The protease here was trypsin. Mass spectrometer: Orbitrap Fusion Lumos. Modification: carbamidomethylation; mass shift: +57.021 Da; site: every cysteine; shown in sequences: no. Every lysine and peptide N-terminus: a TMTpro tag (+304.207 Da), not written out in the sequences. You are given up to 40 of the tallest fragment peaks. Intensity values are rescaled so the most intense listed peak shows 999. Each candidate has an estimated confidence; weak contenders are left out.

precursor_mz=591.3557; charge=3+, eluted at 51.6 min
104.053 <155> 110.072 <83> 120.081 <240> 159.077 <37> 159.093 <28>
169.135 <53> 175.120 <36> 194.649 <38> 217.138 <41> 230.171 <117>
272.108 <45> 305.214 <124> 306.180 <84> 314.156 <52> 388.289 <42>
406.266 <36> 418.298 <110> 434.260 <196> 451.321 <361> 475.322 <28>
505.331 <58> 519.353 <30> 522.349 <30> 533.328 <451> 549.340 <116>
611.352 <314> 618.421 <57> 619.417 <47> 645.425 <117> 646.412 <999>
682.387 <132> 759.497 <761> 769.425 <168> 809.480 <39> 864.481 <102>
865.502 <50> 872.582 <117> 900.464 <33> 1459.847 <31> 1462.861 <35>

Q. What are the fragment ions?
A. y1 451.321; y2 611.352; y2²⁺ 306.180; y3 682.387; y4 769.425; y5 900.464; b1 434.260; b2 533.328; b3 646.412; b4 759.497; b5 872.582; a1 406.266; a2 505.331; a3 618.421; int. SA 159.077; imm(M) 104.053; intact tag 305.214

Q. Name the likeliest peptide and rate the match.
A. EVLLLMSACK (90%)